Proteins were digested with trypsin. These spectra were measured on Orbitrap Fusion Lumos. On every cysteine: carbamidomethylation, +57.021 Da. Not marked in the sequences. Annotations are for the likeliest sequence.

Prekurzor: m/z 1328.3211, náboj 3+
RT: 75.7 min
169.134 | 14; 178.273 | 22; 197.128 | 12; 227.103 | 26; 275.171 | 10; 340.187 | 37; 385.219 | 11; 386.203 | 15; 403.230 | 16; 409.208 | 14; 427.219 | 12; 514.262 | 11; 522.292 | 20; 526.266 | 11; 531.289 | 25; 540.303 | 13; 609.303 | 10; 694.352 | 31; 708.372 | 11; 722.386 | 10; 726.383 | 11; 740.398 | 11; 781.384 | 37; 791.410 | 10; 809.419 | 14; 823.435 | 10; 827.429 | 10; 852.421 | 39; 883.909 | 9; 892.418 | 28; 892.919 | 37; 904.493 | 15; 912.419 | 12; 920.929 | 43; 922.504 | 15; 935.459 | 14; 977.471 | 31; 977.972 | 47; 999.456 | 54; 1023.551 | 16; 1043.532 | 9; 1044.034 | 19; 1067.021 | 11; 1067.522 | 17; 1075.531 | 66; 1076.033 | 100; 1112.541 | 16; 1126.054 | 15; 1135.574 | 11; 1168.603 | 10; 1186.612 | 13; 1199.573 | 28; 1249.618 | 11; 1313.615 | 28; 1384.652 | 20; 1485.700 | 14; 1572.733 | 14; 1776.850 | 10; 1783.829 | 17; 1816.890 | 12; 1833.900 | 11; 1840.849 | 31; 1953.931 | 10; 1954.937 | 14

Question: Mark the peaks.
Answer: 275.17 (y2+ +QK); 403.23 (y3+ +Q); 531.29 (y4+ +Q); 694.35 (y5+ +Y); 781.38 (y6+ +S); 852.42 (y7+ +A); 999.46 (y8+ +M[+15.9949]); 1112.54 (y9+ +I); 1199.57 (y10+ +S); 1313.62 (y11+ +N); 1384.65 (y12+ +A); 1485.70 (y13+ +T); 1572.73 (y14+ +S); 1783.83 (y16+ +PN); 892.42 (y16++); 1840.85 (y17+ +G); 920.93 (y17++); 1953.93 (y18+ +L); 977.47 (y18++); 1075.53 (y20++ +PV); 1126.05 (y21++ +T); 427.22 (b4+); 540.30 (b5+ +I); 726.38 (b6+ +W); 827.43 (b7+ +T); 1833.90 (b16+); 385.22 (y3-H2O+); 386.20 (y3-NH3+); 514.26 (y4-NH3+); 935.46 (y8-CH4SO+); 1135.57 (y10-CH4SO+); 1249.62 (y11-CH4SO+); 883.91 (y16-NH3++); 1776.85 (y17-CH4SO+); 912.42 (y17-NH3++); 1043.53 (y20-CH4SO++); 1067.02 (y20-NH3++); 409.21 (b4-H2O+); 522.29 (b5-H2O+); 708.37 (b6-H2O+); 809.42 (b7-H2O+); 922.50 (b8-H2O+); 1023.55 (b9-H2O+); 1186.61 (b10-H2O+); 1816.89 (b16-NH3+); 169.13 (int(PV-CO)); 197.13 (int(PV)); 227.10 (int(PE)); 340.19 (int(LPE)); 526.27 (int(PEIW)); 740.40 (int(PEIWTL)); 892.92 (y16++ M+1); 977.97 (y18++ M+1); 1044.03 (y20-CH4SO++ M+1); 1067.52 (y20-NH3++ M+1); 1076.03 (y20++ M+1); 1954.94 (y18+ M+1)

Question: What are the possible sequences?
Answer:
1. SLPEIWTLTYQQNSATPVLGPNSTANSIM[+15.9949]ASYQQQK - almost certain, 99%

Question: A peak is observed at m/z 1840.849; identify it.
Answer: Peak m/z 1840.849 -> y17+: the last 17 residues (GPNSTANSIMASYQQQK), charge 1+.

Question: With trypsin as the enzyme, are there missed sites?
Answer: Missed cleavages: none.

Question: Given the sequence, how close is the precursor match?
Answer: The expected m/z is 1328.3212, making the error -0.1 ppm.